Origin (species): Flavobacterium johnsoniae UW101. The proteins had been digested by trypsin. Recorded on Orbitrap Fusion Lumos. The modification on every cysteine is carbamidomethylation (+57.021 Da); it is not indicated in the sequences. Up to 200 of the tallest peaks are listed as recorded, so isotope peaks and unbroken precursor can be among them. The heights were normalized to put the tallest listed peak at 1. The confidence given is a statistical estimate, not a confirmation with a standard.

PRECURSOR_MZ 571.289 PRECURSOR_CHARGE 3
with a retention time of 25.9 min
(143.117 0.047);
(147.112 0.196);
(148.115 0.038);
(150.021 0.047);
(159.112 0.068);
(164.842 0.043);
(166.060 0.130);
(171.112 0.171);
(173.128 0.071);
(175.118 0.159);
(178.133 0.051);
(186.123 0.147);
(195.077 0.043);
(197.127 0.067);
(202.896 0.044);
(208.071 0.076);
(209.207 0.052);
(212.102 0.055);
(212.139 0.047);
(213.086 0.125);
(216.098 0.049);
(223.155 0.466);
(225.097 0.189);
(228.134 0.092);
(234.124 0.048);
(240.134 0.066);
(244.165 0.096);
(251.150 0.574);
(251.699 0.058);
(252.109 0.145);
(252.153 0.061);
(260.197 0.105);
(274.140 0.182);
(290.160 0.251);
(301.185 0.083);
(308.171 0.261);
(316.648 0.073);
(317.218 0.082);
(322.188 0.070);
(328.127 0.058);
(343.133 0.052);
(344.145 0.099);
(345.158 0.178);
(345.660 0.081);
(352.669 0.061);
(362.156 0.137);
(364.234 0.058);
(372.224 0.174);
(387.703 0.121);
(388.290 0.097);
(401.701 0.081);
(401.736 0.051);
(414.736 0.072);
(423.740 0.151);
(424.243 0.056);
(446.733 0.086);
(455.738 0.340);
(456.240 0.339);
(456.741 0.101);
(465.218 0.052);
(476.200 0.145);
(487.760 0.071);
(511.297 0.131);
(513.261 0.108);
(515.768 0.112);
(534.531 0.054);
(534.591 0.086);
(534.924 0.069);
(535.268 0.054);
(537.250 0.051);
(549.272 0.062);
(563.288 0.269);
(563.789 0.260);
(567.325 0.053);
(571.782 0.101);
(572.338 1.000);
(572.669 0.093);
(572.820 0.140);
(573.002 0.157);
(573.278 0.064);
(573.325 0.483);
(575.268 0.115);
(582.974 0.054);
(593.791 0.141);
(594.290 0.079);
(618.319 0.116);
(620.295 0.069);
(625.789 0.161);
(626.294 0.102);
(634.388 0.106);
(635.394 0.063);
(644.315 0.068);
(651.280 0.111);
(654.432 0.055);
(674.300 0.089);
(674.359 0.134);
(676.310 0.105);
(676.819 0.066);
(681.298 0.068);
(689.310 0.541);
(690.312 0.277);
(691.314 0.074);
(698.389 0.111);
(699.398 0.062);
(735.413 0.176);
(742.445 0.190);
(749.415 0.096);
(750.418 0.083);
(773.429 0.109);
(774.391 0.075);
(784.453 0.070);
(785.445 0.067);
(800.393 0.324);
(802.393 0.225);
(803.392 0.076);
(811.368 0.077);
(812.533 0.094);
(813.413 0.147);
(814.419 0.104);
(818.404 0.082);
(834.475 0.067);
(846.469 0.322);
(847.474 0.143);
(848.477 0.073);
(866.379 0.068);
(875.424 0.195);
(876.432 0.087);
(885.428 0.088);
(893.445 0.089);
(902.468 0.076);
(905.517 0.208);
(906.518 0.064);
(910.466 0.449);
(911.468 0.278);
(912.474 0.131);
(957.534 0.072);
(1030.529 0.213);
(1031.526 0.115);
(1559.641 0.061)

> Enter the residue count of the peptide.
It contains 15 residues.

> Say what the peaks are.
y1 +K 147.11
y2 +L 260.20
y3 +K 388.29
y5 +YM[+15.9949] 698.39
y6 +D 813.41
y7 +P 910.47
y7^2 455.74
b2 +SH 225.10
b3 +H 362.16
b4 +N 476.20
b5 +V 575.27
b6^2 +G 316.65
b7 +G 689.31
b7^2 345.16
b8 +L 802.39
b8^2 401.70
y5-64 634.39
y6-64 749.42
y7-64 846.47
y7-17 893.45
y7-64^2 423.74
y7-18^2 446.73
b3-18 344.15
internal-GGL 228.13
internal-PDYM[+15.9949]K 651.28
y1 M+1 148.12
b7^2 M+1 345.66
y7-64^2 M+1 424.24
y7^2 M+1 456.24
y7^2 M+2 456.74
y5-64 M+1 635.39
b7 M+1 690.31
b7 M+2 691.31
y5 M+1 699.40
y6-64 M+1 750.42
b8 M+1 803.39
y6 M+1 814.42
y7-64 M+1 847.47
y7-64 M+2 848.48
y7 M+1 911.47
y7 M+2 912.47

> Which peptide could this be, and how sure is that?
{"SHHNVGGLPDYM[+15.9949]KLK": "99%"}

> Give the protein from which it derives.
GMP synthase [glutamine-hydrolyzing] (guaA, A5FHB4), residues 341 to 355.